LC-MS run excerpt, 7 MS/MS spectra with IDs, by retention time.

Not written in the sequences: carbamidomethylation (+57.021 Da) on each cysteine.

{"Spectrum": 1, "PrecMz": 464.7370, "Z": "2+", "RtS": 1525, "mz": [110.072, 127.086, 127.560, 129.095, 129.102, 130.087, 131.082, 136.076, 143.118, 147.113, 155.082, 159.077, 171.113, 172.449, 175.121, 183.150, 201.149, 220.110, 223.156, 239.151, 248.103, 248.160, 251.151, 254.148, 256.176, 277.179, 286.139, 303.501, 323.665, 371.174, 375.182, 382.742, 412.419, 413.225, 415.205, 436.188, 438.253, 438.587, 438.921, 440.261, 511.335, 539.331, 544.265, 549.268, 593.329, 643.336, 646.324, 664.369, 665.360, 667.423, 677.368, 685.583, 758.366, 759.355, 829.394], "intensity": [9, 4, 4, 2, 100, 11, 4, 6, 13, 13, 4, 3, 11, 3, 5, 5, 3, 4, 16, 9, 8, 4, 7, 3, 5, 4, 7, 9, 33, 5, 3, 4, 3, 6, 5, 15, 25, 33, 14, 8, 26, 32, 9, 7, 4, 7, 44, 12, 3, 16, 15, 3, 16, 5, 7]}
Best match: VADVMTHR (confidence 99%)
Monoisotopic mass: 927.4596 Da
Precursor mass error: -0.2 ppm
Observed mass: 927.459 Da
Stretches of unproven order: T6-H7
Ions assigned: y6 at 758.366, a2 at 143.118, b2 at 171.113, imm H at 110.072, y4 at 544.265, y5 at 643.336, b3 at 286.139, y7 at 829.394, y3 at 413.225, y1 at 175.121, y6-NH3++ at 371.174, y7++ at 415.205

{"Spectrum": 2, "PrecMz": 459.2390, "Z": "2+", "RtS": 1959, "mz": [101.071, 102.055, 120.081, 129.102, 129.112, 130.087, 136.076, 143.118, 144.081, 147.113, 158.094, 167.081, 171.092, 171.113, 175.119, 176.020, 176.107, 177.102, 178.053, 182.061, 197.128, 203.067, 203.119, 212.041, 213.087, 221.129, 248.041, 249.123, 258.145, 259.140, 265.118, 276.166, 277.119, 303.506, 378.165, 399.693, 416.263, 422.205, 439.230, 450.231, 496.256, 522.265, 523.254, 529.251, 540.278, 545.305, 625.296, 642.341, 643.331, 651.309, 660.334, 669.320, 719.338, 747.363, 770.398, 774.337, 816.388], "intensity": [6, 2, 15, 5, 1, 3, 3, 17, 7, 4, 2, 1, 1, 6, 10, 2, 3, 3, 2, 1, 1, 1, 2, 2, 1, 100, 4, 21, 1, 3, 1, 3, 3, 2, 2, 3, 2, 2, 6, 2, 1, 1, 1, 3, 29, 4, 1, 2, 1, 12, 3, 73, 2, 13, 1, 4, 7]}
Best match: GLSDEQLR (confidence 90%)
Monoisotopic mass: 916.4614 Da
Precursor mass error: +2.2 ppm
Observed mass: 916.463 Da
Stretches of unproven order: G1-L2, Q6-L7
Ions assigned: a2 at 143.118, y6 at 747.363, y1 at 175.119, imm Q at 101.071, b2 at 171.113, y4 at 545.305, y5 at 660.334, parent-H2O++ at 450.231, y3 at 416.263, imm E at 102.055, y1-NH3 at 158.094, b3 at 258.145, imm R at 129.112
Apparently also in the isolation window: TFETYTR (2+), giving b2 at 249.123, y2 at 276.166, b3 at 378.165, y3 at 439.230, y4 at 540.278, y5 at 669.320, y6 at 816.388

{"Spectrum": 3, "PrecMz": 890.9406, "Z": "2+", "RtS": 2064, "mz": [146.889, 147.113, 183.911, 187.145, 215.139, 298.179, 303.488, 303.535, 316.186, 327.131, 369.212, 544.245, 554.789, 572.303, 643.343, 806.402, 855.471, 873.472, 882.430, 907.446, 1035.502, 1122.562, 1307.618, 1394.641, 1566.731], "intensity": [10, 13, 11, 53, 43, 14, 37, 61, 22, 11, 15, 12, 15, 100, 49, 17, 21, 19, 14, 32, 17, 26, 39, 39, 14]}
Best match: TITASGQSQTYAPDNVK (confidence 99%)
Monoisotopic mass: 1779.8639 Da
Precursor mass error: +1.5 ppm
Observed mass: 1779.867 Da
Stretches of unproven order: T1-I2, G6-S8, P13-V16
Ions assigned: y5 at 572.303, a2 at 187.145, y6 at 643.343, b2 at 215.139, y13 at 1394.641, y12 at 1307.618, y8 at 907.446, b3 at 316.186, y7 at 806.402, y9 at 1035.502, b4-H2O at 369.212, b3-H2O at 298.179, y15 at 1566.731, parent-NH3++ at 882.430, y1 at 147.113, int(PDN) at 327.131

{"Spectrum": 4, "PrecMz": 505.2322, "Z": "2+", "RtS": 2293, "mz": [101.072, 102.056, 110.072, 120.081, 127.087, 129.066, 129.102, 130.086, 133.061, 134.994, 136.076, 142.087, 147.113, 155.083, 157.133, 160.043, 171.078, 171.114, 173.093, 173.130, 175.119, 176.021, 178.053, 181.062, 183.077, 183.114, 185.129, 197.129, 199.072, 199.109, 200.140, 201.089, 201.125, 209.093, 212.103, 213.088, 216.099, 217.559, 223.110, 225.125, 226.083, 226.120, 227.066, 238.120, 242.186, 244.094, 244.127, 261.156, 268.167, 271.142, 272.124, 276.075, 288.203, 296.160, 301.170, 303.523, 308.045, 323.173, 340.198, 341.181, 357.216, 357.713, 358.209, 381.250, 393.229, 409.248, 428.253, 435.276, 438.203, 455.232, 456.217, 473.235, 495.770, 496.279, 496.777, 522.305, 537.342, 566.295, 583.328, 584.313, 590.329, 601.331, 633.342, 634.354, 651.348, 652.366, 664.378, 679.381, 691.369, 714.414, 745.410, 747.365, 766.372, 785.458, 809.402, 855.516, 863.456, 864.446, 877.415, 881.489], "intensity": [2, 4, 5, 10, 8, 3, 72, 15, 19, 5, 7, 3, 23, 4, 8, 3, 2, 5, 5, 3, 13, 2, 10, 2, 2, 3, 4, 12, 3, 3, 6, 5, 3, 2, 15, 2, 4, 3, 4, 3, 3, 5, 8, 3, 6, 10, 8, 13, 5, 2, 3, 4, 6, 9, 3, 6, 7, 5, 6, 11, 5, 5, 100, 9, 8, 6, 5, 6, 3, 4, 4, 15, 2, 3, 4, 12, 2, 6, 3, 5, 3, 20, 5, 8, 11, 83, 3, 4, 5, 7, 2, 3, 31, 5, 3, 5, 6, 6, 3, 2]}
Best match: DQDESFIR (confidence 90%)
Monoisotopic mass: 1008.4512 Da
Precursor mass error: -1.4 ppm
Observed mass: 1008.450 Da
Stretches of unproven order: D1-Q2
Ions assigned: y6 at 766.372, y1 at 175.119, y4 at 522.305, y5 at 651.348, b2 at 244.094, imm F at 120.081, b2-NH3 at 227.066, y2 at 288.203, y3 at 435.276, y5-H2O at 633.342, imm E at 102.056, a2 at 216.099, y7-NH3 at 877.415, b2-H2O at 226.083, imm Q at 101.072

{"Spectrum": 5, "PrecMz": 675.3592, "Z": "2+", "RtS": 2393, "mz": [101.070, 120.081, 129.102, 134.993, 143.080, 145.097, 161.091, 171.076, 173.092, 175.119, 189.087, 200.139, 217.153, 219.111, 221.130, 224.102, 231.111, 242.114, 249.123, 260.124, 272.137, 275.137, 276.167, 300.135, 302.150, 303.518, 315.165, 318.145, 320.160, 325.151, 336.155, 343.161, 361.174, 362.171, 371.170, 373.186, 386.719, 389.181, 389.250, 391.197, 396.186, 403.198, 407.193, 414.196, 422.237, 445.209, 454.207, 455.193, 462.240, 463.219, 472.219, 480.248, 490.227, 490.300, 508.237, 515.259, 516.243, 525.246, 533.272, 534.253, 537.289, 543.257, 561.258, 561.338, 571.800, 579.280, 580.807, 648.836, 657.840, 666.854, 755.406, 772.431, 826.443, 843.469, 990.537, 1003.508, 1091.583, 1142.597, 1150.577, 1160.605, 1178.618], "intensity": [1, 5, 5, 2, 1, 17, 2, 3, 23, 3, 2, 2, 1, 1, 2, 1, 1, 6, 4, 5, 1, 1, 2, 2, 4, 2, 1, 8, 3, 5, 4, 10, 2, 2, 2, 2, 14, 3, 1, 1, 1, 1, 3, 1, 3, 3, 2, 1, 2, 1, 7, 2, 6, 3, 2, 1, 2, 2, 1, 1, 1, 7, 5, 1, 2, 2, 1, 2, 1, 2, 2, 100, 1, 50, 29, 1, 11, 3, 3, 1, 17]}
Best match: AKFDESVEVAVR (confidence 90%)
Monoisotopic mass: 1348.6987 Da
Precursor mass error: +3.8 ppm
Observed mass: 1348.704 Da
Stretches of unproven order: A1-K2, E5-V11
Ions assigned: imm F at 120.081, y10 at 1150.577, y1 at 175.119, b4-NH3 at 445.209, b4 at 462.240, b2 at 200.139, y9 at 1003.508
Apparently also in the isolation window: TASTFAPNATITR (2+), giving b2 at 173.092, b3 at 260.124, y2 at 276.167, b4 at 361.174, y3 at 389.250, y4 at 490.300, y5 at 561.338, b6 at 579.280, y7 at 772.431, y8 at 843.469, y9 at 990.537, y10 at 1091.583, y11 at 1178.618

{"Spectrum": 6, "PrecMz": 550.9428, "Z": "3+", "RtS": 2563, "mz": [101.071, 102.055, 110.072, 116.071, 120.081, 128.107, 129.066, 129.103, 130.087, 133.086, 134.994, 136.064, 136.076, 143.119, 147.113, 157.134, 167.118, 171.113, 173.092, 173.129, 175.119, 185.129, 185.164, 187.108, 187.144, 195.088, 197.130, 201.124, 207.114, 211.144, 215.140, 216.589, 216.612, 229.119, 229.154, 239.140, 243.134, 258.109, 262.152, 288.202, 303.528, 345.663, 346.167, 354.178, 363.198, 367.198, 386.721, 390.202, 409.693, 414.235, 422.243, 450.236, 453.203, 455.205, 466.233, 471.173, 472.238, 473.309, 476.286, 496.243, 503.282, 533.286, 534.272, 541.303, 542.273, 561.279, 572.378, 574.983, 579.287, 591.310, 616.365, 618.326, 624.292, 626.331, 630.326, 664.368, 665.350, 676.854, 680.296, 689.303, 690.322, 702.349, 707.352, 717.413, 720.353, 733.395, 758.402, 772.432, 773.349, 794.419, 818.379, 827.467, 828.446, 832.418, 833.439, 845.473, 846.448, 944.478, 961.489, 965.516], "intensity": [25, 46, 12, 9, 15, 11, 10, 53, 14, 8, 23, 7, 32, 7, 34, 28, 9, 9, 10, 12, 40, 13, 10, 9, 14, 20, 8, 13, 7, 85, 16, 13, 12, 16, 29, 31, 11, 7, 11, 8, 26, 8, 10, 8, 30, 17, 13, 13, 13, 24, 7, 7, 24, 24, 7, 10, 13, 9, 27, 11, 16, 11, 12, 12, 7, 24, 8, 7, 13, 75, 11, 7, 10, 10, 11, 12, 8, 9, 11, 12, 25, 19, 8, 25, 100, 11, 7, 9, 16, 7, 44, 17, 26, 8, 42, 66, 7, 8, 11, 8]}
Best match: GHPPTAEQLEDLTSR (confidence 99%)
Monoisotopic mass: 1649.8009 Da
Precursor mass error: +3.4 ppm
Observed mass: 1649.807 Da
Stretches of unproven order: G1-H2, P3-A6
Ions assigned: y6 at 720.353, y5 at 591.310, imm E at 102.055, b8 at 818.379, y7 at 833.439, y1 at 175.119, y3 at 363.198, y4 at 476.286, imm Q at 101.071, b7 at 690.322, b6 at 561.279, b2 at 195.088, y6-H2O at 702.349, int(PPTA) at 367.198, b8++ at 409.693, imm H at 110.072, int(PPTAE) at 496.243, a6 at 533.286, y2 at 262.152, y8 at 961.489, y8-NH3 at 944.478, b7++ at 345.663, b9++ at 466.233

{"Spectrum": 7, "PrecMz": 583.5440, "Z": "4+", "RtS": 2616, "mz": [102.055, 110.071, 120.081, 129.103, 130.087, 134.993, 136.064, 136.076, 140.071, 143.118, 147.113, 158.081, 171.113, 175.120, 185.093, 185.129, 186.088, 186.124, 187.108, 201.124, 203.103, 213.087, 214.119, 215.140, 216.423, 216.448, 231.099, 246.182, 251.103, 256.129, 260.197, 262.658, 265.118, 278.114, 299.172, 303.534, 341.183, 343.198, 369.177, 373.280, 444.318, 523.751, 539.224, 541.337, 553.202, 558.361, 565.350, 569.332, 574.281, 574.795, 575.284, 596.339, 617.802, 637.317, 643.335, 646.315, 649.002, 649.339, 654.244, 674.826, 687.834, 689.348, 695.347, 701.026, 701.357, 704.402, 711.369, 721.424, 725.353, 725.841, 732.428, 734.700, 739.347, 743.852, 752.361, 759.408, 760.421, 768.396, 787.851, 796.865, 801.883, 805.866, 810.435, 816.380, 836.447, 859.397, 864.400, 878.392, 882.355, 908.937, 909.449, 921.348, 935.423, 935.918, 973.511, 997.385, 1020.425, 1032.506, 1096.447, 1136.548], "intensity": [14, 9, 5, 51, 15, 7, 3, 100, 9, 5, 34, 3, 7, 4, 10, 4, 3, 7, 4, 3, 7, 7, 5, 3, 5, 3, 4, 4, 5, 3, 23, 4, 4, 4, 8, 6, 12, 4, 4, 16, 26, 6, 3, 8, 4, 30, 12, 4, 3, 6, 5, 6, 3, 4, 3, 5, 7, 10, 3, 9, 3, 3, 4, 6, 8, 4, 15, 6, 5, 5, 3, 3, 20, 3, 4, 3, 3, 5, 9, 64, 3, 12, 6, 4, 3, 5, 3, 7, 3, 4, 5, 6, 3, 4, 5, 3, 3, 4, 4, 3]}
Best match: ETGVKVDVETHGGGEDYNALLK (confidence 99%)
Monoisotopic mass: 2330.1390 Da
Precursor mass error: +3.4 ppm
Observed mass: 2330.147 Da
Stretches of unproven order: G3-V4, G12-E15
Ions assigned: imm Y at 136.076, b16-H2O++ at 796.865, y1-H2O at 129.103, y1 at 147.113, y5 at 558.361, y4 at 444.318, y2 at 260.197, b15-H2O++ at 739.347, y3 at 373.280, b7-H2O at 711.369, y1-NH3 at 130.087, a1 at 102.055, b16++ at 805.866, y18+++ iso1 at 649.339, imm H at 110.071, b14-H2O++ at 674.826, y20+++ iso1 at 701.357, y5-NH3 at 541.337, b6-NH3++ at 299.172, b2-H2O at 213.087, b17-H2O++ at 878.392, y18+++ at 649.002, a2 at 203.103, y6 at 721.424, y20+++ at 701.026, b6-H2O at 596.339, b8-H2O at 810.435, b13-H2O++ at 646.315, y16++ at 859.397, y14++ at 752.361, y17++ at 908.937, b4-H2O at 369.177, b18-NH3++ at 935.918, int(AL) at 185.129, y6-NH3 at 704.402, y12++ at 637.317, int(KVD) at 343.198, int(YN) at 278.114, b2 at 231.099, y14-NH3++ at 743.852, y7 at 836.447, y13++ at 687.834, y15++ at 801.883, b12-H2O++ at 617.802, y21+++ at 734.700, y11 at 1136.548, b18-H2O++ at 935.423, int(NA) at 186.088

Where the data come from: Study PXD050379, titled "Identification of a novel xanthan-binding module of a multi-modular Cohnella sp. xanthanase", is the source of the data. The sample was sourced from Cohnella sp. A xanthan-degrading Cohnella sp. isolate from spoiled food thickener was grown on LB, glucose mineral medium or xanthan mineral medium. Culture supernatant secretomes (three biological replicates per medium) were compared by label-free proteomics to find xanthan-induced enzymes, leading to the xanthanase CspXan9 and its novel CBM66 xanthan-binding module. Sample conditions: strain: 56 VKM B-36720; genome: JAZDQE000000000; material: culture supernatant (secretome); extract: in-gel tryptic digest. For digestion, trypsin was used. MS instrument: Q Exactive HF | fragmentation: HCD.